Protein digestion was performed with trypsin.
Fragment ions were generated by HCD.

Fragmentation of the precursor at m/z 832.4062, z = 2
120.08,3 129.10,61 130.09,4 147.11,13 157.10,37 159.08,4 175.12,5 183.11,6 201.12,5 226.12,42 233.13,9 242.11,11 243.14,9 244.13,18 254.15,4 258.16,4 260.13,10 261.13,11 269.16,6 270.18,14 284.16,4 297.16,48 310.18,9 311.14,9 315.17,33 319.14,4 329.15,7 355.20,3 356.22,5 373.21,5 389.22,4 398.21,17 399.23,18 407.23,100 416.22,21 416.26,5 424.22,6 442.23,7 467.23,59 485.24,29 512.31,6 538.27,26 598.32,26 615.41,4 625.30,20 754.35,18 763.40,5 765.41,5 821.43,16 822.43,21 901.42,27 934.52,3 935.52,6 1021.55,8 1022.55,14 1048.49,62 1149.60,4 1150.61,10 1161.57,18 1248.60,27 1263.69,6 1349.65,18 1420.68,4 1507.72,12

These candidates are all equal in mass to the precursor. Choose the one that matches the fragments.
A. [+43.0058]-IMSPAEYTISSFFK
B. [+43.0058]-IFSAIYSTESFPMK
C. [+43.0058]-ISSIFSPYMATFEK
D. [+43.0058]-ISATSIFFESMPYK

D; [+43.0058]-ISATSIFFESMPYK. Matched b and y ion counts: 4 for A, 4 for B, 6 for C and 18 for D.

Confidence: confident
Peak assignments: 407.23 [y3] | 1048.49 [y8] | 129.10 [a1] | 297.16 [b3-H2O] | 226.12 [b2-H2O] | 157.10 [b1] | 315.17 [b3] | 485.24 [b5-H2O] | 901.42 [y7] | 1248.60 [y10] | 598.32 [b6-H2O] | 538.27 [y4] | 416.22 [b4] | 625.30 [y5] | 244.13 [b2] | 1349.65 [y11] | 754.35 [y6] | 1161.57 [y9] | 398.21 [b4-H2O] | 147.11 [y1] | 1507.72 [y13] | 261.13 [int PY] | 242.11 [int SAT-H2O] | 260.13 [int SAT] | 233.13 [int PY-CO] | 310.18 [y2] | 183.11 [int SI-H2O] | 763.40 [b7] | 201.12 [int SI] | 373.21 [int ATSI] | 130.09 [y1-NH3] | 389.22 [y3-H2O] | 159.08 [int SA] | 1420.68 [y12] | 120.08 [Imm-F]